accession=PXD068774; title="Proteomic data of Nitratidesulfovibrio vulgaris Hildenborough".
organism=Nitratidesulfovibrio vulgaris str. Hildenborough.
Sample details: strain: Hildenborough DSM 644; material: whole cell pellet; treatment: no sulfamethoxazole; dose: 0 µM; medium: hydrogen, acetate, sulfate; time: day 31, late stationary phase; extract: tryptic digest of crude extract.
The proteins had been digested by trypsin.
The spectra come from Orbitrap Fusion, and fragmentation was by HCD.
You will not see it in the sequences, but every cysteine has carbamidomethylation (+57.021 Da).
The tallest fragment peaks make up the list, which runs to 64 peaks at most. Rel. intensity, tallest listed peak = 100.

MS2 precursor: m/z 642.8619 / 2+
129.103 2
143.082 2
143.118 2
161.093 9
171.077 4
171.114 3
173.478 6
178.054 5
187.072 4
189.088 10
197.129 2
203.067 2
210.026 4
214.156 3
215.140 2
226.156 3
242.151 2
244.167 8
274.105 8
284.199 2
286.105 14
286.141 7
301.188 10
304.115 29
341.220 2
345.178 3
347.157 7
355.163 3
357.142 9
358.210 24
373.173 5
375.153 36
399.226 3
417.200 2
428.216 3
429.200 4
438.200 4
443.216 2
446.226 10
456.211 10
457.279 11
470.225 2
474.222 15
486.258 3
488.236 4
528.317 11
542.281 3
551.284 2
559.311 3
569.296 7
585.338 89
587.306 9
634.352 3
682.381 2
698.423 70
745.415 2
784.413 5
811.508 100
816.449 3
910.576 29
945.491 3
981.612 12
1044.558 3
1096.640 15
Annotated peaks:
244.167: y2
301.188: y3
358.210: y4
457.279: y5
528.317: y6
585.338: y7
698.423: y8
811.508: y9
910.576: y10
981.612: y11
1096.640: y12
189.088: b2
304.115: b3
375.153: b4
474.222: b5
587.306: b6
129.103: y1-H2O
226.156: y2-H2O
171.077: b2-H2O
286.105: b3-H2O
357.142: b4-H2O
456.211: b5-H2O
569.296: b6-H2O
682.381: b7-H2O
161.093: a2
347.157: a4
446.226: a5
559.311: a6
634.352: prec-NH3++
143.118: int. AV-CO
171.114: int. AV
187.072: int. DA
203.067: int. SD
242.151: int. LGA
274.105: int. SDA
284.199: int. AVL
286.141: int. DAV
341.220: int. LGAV
373.173: int. SDAV
399.226: int. DAVL
Assignment: TSDAVLLGAVGGPK (high, 99%)
Modifications: none; Precursor error: +0.6 ppm; Share of listed intensity explained: 89%; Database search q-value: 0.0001; Neutral mass: 1283.709 Da; Residues whose order the peaks leave open: T1-S2, P13-K14